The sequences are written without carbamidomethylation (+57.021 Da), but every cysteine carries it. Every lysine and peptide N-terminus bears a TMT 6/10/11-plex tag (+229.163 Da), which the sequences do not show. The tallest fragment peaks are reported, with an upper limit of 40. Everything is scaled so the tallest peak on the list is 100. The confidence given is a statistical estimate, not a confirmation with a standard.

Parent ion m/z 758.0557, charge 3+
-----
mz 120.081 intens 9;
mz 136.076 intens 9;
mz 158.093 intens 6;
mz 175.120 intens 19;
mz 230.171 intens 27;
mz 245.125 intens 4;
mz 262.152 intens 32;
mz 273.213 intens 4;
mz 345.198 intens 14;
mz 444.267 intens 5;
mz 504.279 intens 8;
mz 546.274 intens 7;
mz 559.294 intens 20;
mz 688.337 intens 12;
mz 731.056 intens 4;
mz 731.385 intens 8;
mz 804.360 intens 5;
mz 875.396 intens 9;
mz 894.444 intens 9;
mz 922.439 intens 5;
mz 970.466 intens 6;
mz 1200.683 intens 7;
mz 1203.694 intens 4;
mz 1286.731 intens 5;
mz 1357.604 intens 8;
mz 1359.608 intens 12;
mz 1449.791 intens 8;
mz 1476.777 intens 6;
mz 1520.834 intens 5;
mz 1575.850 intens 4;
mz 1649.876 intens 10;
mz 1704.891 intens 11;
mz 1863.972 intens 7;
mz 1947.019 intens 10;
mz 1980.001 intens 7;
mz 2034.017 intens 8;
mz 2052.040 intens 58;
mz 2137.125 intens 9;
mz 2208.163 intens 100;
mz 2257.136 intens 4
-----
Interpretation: DVDEAYM[Oxidation]NKVELESR (prob. 99%)
Modifications: oxidation on M7
Monoisotopic mass: 2271.1459 Da
Precursor mass error: -0.3 ppm
Explained intensity: 48%
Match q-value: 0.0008
Protein match: Keratin, type II cytoskeletal 8 (KRT8, P05787)
Organism: Homo sapiens
Order not shown by the fragments: A5-Y6, N8-E11, L12-E13
Fragment matches:
| m/z | ion |
|---|---|
| 136.076 | imm Y |
| 158.093 | y1-NH3 |
| 175.120 | y1 |
| 230.171 | cleaved tag |
| 245.125 | y2-NH3 |
| 262.152 | y2 |
| 345.198 | b1 |
| 444.267 | b2 |
| 504.279 | y4 |
| 559.294 | b3 |
| 688.337 | b4 |
| 894.444 | a6 |
| 922.439 | b6 |
| 1203.694 | y8 |
| 1286.731 | y9-CH4SO |
| 1449.791 | y10-CH4SO |
| 1476.777 | b9-CH4SO |
| 1520.834 | y11-CH4SO |
| 1575.850 | b10-CH4SO |
| 1649.876 | y12-CH4SO |
| 1704.891 | b11-CH4SO |
| 1863.972 | b12-H2O |
| 1947.019 | b13-CH4SO |

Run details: The sample originates from Homo sapiens. Experimental condition: strain: iPSC line with NKX2-1 GFP and SFTPC tdTomato reporters; material: iPSC-derived alveolar epithelial type 2 cells; genotype: doxycycline-inducible KRAS G12D in AAVS1; extract: whole proteome; tmt mix: doxycycline vs vehicle. The protease here was trypsin. Run on Q Exactive HF-X. Charge deconvolution was applied to those fragments whose charge was readable.